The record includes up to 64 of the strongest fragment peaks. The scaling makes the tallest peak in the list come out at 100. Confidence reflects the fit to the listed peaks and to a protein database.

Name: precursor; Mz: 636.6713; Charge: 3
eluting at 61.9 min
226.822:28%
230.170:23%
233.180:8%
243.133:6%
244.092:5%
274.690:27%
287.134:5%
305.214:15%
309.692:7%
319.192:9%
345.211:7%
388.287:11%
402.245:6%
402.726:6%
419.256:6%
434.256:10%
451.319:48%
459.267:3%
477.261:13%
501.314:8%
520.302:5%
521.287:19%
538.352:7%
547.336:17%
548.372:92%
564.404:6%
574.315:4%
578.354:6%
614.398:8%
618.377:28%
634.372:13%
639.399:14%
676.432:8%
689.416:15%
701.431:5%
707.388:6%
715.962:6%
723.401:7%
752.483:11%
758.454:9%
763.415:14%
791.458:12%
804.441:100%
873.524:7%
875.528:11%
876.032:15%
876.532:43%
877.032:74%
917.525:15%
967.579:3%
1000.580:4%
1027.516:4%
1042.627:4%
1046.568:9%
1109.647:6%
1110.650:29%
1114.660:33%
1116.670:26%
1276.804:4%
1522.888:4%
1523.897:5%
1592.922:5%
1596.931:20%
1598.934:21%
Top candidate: [TMTpro]-SELETGDNGSLVNLR
Estimated confidence: 90%
Calculated monoisotopic mass: 1906.9921 Da
Precursor error: -0.0 ppm
Bonds covered: 8 of 14
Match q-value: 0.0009
Source protein: Uncharacterized protein (Bd0718, Q6MPX1)
Position in protein: 123-137
Measured neutral mass: 1906.992 Da
Stretches of unproven order: S1-E2, T5-N8, N13-R15
Fragment matches:
402.245 y3 +NLR
501.314 y4 +V
614.398 y5 +L
701.431 y6 +S
758.454 y7 +G
521.287 b2 +[TMTpro]-SE
634.372 b3 +L
763.415 b4 +E
1027.516 y10-NH3
305.214 whole tag

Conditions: This one is from Bdellovibrio bacteriovorus HD100. Experimental condition: strain: HD100 and K-12 MG1655; material: cell pellet; genotype: wild type; medium: Ca/HEPES buffer. Protease used: trypsin. Instrument used: Orbitrap Fusion Lumos.